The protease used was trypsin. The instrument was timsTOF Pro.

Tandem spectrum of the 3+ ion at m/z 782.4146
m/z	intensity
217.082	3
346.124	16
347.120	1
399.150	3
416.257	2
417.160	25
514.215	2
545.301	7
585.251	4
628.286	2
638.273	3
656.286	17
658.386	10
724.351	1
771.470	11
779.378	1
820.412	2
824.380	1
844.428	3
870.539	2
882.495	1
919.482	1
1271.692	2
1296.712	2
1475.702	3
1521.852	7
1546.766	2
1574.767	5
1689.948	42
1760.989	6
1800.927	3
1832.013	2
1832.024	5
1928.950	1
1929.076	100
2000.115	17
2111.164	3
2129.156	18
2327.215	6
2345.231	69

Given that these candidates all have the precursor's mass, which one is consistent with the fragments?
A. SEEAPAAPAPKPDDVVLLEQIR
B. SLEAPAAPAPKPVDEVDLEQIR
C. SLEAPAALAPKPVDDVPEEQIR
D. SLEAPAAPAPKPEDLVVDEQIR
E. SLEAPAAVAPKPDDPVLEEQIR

Which one? A, SEEAPAAPAPKPDDVVLLEQIR. The number of matched b and y ions is 24 for A, 5 for B, 3 for C, 3 for D and 3 for E.

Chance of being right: 99%
Marked peaks: b2 (217.082); b3 (346.124); b4-H2O (399.150); y3 (416.257); b4 (417.160); b5 (514.215); y4 (545.301); b6 (585.251); b7-H2O (638.273); b7 (656.286); y5 (658.386); y6 (771.470); b16-NH3^2 (779.378); b9 (824.380); b17^2 (844.428); y7 (870.539); y11 (1296.712); b15 (1475.702); y13 (1521.852); a16 (1546.766); b16 (1574.767); y15 (1689.948); y16 (1760.989); b18 (1800.927); y17 (1832.024); y18 (1929.076); y19 (2000.115); y20 (2129.156); parent (2345.231)